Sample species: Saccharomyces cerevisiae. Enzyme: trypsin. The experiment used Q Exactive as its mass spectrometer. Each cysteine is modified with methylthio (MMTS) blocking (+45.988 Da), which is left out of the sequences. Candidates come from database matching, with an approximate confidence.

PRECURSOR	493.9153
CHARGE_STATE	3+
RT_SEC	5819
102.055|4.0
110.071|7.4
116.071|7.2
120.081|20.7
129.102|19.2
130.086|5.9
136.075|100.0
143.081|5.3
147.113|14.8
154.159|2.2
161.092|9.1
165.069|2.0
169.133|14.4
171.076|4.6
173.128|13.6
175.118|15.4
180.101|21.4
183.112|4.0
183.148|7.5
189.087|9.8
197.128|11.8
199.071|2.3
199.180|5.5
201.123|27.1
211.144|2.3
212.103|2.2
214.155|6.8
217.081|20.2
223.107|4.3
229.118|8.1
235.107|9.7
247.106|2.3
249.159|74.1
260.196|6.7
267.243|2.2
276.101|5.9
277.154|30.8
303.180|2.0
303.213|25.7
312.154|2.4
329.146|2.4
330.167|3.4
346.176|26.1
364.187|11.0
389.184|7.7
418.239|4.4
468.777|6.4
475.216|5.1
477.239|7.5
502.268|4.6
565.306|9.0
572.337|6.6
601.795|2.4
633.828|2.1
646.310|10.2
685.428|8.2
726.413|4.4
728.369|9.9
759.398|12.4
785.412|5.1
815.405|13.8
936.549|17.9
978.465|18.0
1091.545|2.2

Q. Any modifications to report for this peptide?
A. Yes, report oxidation on M2.

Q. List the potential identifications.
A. IM[Oxidation]QIYSYFDKR (prob. 0.99)

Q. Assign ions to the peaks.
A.
| m/z | ion |
|---|---|
| 175.118 | y1 |
| 303.213 | y2 |
| 418.239 | y3 |
| 565.306 | y4 |
| 728.369 | y5 |
| 815.405 | y6 |
| 978.465 | y7 |
| 1091.545 | y8 |
| 389.184 | b3 |
| 502.268 | b4 |
| 601.795 | y9-NH3^2+ |
| 197.128 | b2-CH4SO |
| 346.176 | internal IYS-H2O |
| 364.187 | internal IYS |
| 120.081 | imm(F) |
| 136.075 | imm(Y) |

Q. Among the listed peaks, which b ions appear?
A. b3 and b4.

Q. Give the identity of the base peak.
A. The peak at m/z 136.075 comes from imm(Y), that is, the immonium ion of tyrosine.

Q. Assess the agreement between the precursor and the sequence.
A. The mass error is +0.9 ppm, as the calculated m/z is 493.9149.